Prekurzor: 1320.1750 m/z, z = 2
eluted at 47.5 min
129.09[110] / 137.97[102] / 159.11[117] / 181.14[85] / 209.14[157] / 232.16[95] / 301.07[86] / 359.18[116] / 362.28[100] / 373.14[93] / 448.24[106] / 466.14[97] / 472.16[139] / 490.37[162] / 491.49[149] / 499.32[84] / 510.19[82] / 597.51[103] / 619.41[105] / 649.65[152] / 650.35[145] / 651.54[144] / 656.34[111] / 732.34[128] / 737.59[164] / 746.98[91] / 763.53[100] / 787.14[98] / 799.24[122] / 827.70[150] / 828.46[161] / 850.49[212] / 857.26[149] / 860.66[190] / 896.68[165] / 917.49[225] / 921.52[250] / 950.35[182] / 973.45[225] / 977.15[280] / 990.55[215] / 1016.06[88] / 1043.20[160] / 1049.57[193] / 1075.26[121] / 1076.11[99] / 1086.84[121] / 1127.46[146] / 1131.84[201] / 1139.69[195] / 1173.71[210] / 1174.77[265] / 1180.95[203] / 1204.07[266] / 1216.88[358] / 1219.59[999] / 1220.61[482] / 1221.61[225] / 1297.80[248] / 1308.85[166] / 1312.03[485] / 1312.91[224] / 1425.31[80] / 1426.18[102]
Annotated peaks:
y3 +QSK	362.28
y4 +Q	490.37
y5 +E	619.41
y6 +L	732.34
y7 +Q	860.66
y8 +L	973.45
b2 +HA	209.14
b4 +KE	466.14
b6 +AL	650.35
b7 +S	737.59
b8 +L	850.49
b9 +A	921.52
b10 +Q	1049.57
b12 +MQ	1308.85
y1-H2O	129.09
b4-H2O	448.24
a2	181.14
Matches:
- HAKEALSLAQMQEQTLQLEQQSK: firm, 99%
Modifications: none
Molecular formula: C111H187N33O39S
Theoretical neutral mass: 2638.3385 Da
Mass error: -1.1 ppm
Protein: ATPase family AAA domain-containing protein 3A (Atad3a, Q925I1)
Measured neutral mass: 2638.335 Da
Residues whose order the peaks leave open: H1-A2, K3-E4, A5-L6, M11-Q12, E13-T15, Q21-K23

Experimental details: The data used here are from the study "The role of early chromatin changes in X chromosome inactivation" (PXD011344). Species sampled: Mus musculus. Sample conditions: strain: TX1072 female embryonic stem cell line or derived clone; material: embryonic stem cell nuclear extract; extract: anti-FLAG immunoprecipitation, on-bead digest. Protease for the digest: trypsin. Fragmentation was carried out by HCD, with Orbitrap Fusion as the instrument. Fragment masses are of low resolution, good to about 0.5 m/z.